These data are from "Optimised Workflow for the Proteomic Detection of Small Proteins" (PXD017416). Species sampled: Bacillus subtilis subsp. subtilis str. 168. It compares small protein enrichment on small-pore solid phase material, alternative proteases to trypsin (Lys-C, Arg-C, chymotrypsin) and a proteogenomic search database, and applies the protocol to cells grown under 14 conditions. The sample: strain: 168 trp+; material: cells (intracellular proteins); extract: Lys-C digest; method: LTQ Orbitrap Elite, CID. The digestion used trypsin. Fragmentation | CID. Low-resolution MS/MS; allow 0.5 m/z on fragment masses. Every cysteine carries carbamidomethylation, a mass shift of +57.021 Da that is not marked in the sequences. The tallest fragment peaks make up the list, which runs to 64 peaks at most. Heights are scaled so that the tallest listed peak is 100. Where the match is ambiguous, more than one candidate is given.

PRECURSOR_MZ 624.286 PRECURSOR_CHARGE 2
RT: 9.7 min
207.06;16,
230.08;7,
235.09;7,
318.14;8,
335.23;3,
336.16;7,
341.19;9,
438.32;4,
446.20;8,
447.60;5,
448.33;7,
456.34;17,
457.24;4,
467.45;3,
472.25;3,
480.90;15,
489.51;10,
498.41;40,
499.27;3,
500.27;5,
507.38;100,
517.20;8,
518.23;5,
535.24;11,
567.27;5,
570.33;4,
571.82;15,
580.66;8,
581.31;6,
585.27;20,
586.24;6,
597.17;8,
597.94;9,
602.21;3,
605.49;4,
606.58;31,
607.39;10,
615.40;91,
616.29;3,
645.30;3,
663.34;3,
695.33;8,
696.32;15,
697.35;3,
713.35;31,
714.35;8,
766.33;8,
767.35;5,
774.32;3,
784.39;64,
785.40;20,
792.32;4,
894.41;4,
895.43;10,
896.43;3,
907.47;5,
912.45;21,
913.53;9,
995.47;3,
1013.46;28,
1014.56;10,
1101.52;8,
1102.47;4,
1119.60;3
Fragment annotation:
341.19,y3 +GHK
456.34,y4 +D
585.27,y5 +E
713.35,y6 +Q
784.39,y7 +A
912.45,y8 +Q
1013.46,y9 +T
507.38,y9++
580.66,y10++ +F
235.09,b2 +SF
336.16,b3 +T
535.24,b5 +QA
663.34,b6 +Q
792.32,b7 +E
907.47,b8 +D
1101.52,b10 +GH
438.32,y4-H2O
567.27,y5-H2O
695.33,y6-H2O
696.32,y6-NH3
766.33,y7-H2O
894.41,y8-H2O
895.43,y8-NH3
995.47,y9-H2O
498.41,y9-H2O++
571.82,y10-H2O++
318.14,b3-H2O
446.20,b4-H2O
517.20,b5-H2O
645.30,b6-H2O
774.32,b7-H2O
207.06,a2
615.40,parent-H2O++
457.24,y4 13C
586.24,y5 13C
697.35,y6-NH3 13C
714.35,y6 13C
785.40,y7 13C
896.43,y8-NH3 13C
913.53,y8 13C
1014.56,y9 13C
1102.47,b10 13C
Possible peptides: {"SFTQAQEDGHK": 0.99}
Mods: none
Chemical formula: C52H78N16O20
Calculated monoisotopic mass: 1246.5578 Da
Share of listed intensity explained: 81%
Bonds covered: 9 of 10
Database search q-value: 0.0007
Protein: Ketol-acid reductoisomerase (NADP(+)) (ilvC, P37253)